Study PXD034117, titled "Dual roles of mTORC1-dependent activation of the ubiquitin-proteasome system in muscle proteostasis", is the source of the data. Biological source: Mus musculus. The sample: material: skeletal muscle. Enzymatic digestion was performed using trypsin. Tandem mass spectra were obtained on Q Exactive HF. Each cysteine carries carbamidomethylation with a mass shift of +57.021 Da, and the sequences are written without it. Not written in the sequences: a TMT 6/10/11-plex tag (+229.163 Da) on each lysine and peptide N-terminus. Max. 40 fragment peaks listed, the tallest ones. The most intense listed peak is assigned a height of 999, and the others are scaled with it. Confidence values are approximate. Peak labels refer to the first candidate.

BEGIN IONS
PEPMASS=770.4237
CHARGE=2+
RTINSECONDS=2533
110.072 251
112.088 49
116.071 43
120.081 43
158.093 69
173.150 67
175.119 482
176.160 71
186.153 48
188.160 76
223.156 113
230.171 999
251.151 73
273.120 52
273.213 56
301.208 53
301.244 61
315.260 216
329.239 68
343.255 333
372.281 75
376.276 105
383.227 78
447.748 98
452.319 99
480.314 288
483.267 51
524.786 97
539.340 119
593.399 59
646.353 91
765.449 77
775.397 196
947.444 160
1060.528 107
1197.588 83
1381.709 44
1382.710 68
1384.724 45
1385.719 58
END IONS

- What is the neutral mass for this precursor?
  That works out to 1538.833 Da: (m/z − 1.00728) × 2.

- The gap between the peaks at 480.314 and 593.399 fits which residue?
  The match is leucine or isoleucine (L/I): gap 113.085, residue mass 113.084.

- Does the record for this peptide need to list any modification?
  Negative.

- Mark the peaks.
  175.12 y1 +R
646.35 y6
775.40 y7 +E
947.44 y9 +GD
1060.53 y10 +I
1197.59 y11 +H
343.26 b1 +L
480.31 b2 +H
593.40 b3 +I
765.45 b5 +GD
447.75 b6²⁺ +E
483.27 b7²⁺ +A
158.09 y1-NH3
273.12 y2-NH3
524.79 b8-H2O²⁺
315.26 a1
452.32 a2
223.16 int HI-CO
251.15 int HI
110.07 imm H
112.09 imm R-NH3
230.17 intact tag

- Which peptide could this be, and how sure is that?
  1) LHIGDEATALDR [99%]

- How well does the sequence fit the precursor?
  Theory gives m/z 770.4201; the error is then +4.7 ppm.

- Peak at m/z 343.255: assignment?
  The signal at m/z 343.255 is annotated b1: the first residue (L), charge 1+.

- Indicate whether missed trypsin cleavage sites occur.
  No, none.